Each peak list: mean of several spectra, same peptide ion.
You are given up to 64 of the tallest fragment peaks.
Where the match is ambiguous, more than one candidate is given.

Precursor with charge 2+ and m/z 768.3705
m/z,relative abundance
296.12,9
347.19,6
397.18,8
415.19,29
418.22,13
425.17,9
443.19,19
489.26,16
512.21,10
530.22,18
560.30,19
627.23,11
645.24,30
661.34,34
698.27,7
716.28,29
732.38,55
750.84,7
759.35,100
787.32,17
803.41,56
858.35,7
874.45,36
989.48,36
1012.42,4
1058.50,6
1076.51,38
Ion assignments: 759.35 (precursor-H2O²⁺), 803.41 (y9), 732.38 (y8), 1076.51 (y12), 874.45 (y10), 989.48 (y11), 661.34 (y7), 645.24 (b6-NH3), 716.28 (b7-NH3), 443.19 (b4-NH3), 560.30 (y6), 530.22 (b5-NH3), 787.32 (b8-NH3), 489.26 (y5), 418.22 (y4), 296.12 (b3-NH3), 858.35 (b9-NH3), 347.19 (y3), 1058.50 (y12-H2O)
Possible peptides:
#1 QPSFSDAAATAAAEAK, secure
Mods: none | Elemental formula: C65H102N18O25 | Calculated mass: 1534.7264 Da | Matched intensity: 86% | Cleavages seen: 10 of 15 | Order not fixed by the main ion series: Q1-F4, E14-K16

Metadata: The sample under study is from Zea mays. Precursors were fragmented using CID.